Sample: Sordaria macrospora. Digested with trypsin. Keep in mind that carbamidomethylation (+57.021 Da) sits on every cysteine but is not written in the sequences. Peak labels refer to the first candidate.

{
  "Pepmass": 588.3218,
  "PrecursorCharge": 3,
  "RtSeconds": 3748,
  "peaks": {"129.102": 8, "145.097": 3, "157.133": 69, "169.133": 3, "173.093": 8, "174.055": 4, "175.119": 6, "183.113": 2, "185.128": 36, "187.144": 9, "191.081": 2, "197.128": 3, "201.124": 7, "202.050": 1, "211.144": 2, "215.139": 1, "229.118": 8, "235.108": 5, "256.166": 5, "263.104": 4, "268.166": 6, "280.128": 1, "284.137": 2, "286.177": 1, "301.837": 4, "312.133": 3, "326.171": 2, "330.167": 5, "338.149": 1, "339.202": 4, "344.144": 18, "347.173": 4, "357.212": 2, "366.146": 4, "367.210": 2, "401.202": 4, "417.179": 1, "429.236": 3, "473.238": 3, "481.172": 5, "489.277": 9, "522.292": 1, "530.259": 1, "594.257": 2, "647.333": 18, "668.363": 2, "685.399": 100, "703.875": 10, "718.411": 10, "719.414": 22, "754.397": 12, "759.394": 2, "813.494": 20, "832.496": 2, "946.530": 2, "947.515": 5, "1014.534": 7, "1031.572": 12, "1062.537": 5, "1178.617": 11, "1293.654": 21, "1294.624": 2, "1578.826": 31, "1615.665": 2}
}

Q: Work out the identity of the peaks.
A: 175.119 y(1) +R, 489.277 y(4) +SNI, 685.399 y(6) +PV, 813.494 y(7) +K, 1031.572 y(8) +W[Dioxidation], 1293.654 y(10) +DF, 647.333 y(10)^2, 703.875 y(11)^2 +I, 754.397 y(12)^2 +T, 1578.826 y(13) +A, 185.128 b(2) +AL, 256.166 b(3) +A, 357.212 b(4) +T, 1014.534 y(8)-NH3, 339.202 b(4)-H2O, 157.133 a(2), 145.097 internal-AT-CO, 169.133 internal-PV-CO, 173.093 internal-AT, 187.144 internal-TI-CO, 197.128 internal-PV, 201.124 internal-ID-CO, 215.139 internal-TI, 229.118 internal-ID, 235.108 internal-DF-CO, 263.104 internal-DF, 268.166 internal-LAT-H2O, 286.177 internal-LAT, 330.167 internal-TID, 338.149 internal-FW[Dioxidation]-CO, 347.173 internal-W[Dioxidation]K, 366.146 internal-FW[Dioxidation], 401.202 internal-ATID, 481.172 internal-DFW[Dioxidation], 594.257 internal-IDFW[Dioxidation]

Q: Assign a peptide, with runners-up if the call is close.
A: {"ALATIDFW[Dioxidation]KPVSNIR": "very likely, 90%"}

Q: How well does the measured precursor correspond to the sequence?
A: Expected m/z 588.3211; deviation +1.2 ppm.

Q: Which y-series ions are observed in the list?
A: y1, y4, y6, y7, y8, y10, y11, y12 and y13.

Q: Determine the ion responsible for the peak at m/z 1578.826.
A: m/z 1578.826 is labelled y(13), which refers to the last 13 residues (ATIDFWKPVSNIR), charge 1+.